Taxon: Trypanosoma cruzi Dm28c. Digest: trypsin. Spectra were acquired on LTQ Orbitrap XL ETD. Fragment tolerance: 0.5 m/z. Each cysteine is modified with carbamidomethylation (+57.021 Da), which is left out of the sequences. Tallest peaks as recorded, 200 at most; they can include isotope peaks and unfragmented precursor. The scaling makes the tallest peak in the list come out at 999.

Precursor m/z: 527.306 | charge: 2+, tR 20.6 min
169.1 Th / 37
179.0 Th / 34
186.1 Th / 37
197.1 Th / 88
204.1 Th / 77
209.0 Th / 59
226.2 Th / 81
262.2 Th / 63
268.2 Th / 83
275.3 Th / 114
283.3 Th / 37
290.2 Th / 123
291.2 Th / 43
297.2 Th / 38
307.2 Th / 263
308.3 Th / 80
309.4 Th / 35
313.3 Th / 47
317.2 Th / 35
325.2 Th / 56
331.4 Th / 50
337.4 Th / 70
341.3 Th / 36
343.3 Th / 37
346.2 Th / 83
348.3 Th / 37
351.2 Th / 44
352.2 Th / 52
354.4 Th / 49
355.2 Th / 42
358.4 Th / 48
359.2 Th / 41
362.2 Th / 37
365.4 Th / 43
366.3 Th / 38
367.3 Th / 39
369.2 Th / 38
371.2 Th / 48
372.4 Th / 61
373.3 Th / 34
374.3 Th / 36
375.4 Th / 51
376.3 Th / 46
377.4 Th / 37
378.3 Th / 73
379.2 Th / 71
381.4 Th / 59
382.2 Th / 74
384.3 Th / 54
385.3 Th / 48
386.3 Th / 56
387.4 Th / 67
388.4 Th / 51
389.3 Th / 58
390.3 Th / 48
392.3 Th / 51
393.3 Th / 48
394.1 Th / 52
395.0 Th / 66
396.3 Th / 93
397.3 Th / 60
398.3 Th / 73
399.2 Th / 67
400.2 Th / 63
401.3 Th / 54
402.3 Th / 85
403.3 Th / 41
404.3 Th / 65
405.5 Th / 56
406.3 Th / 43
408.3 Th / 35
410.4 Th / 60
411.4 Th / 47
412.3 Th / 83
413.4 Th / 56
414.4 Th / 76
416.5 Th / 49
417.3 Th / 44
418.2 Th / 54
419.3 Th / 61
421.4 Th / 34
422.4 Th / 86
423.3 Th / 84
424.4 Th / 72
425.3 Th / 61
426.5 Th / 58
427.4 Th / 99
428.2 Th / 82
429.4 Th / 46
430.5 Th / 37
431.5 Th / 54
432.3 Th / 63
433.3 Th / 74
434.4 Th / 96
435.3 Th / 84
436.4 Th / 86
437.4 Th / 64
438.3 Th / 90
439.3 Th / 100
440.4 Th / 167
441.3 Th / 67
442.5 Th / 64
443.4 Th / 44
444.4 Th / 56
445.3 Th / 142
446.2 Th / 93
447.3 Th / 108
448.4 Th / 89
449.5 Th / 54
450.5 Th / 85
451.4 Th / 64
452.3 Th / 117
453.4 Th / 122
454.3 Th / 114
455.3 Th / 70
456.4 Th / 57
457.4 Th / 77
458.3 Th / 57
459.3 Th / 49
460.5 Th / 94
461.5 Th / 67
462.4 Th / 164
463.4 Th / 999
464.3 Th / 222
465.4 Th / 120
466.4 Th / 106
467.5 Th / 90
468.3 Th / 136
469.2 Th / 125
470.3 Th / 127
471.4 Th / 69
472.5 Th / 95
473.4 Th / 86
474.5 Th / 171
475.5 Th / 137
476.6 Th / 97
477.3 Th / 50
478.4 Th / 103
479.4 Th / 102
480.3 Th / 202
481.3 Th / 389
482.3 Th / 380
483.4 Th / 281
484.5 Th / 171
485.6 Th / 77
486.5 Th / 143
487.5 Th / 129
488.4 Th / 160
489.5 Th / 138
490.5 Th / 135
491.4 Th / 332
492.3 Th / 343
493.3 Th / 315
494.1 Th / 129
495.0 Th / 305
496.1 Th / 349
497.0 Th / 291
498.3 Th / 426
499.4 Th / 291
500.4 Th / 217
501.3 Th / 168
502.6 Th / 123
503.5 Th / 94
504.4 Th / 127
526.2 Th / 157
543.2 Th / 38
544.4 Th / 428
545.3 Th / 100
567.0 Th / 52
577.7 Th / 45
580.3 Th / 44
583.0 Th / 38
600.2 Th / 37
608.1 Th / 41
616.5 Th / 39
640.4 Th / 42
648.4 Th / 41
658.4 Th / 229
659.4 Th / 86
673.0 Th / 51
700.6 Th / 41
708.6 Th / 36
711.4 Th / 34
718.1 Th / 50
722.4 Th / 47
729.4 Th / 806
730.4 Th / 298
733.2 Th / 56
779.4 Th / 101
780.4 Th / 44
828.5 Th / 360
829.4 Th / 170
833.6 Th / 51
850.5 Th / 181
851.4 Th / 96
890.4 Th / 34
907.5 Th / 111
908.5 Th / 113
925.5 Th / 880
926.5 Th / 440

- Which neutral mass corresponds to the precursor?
  Evaluating 2 × (m/z − 1.00728) gives 1052.597 Da.

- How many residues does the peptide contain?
  A total of 11 residues.

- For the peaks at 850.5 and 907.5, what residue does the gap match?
  The peaks are 57.0 apart, matching glycine (G) with residue mass 57.0.

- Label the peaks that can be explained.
  204.1 (y2 +GK) | 275.3 (y3 +A) | 346.2 (y4 +A) | 447.3 (y5 +T) | 544.4 (y6 +P) | 658.4 (y7 +N) | 729.4 (y8 +A) | 828.5 (y9 +V) | 925.5 (y10 +P) | 463.4 (y10++) | 226.2 (b2 +KP) | 325.2 (b3 +V) | 396.3 (b4 +A) | 779.4 (b8) | 850.5 (b9 +A) | 907.5 (b10 +G) | 711.4 (y8-H2O) | 908.5 (y10-NH3) | 307.2 (b3-H2O) | 378.3 (b4-H2O) | 492.3 (b5-H2O) | 297.2 (a3) | 545.3 (y6 isotope) | 659.4 (y7 isotope) | 730.4 (y8 isotope) | 780.4 (b8 isotope) | 829.4 (y9 isotope) | 851.4 (b9 isotope) | 926.5 (y10 isotope)

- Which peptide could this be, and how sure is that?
  KPVANPTAAGK
Confidence: 99%

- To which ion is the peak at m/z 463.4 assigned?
  m/z 463.4 represents y10++, namely the last 10 residues (PVANPTAAGK), charge 2+.

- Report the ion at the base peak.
  You are looking at y10++ at m/z 463.4, which corresponds to the last 10 residues (PVANPTAAGK), charge 2+.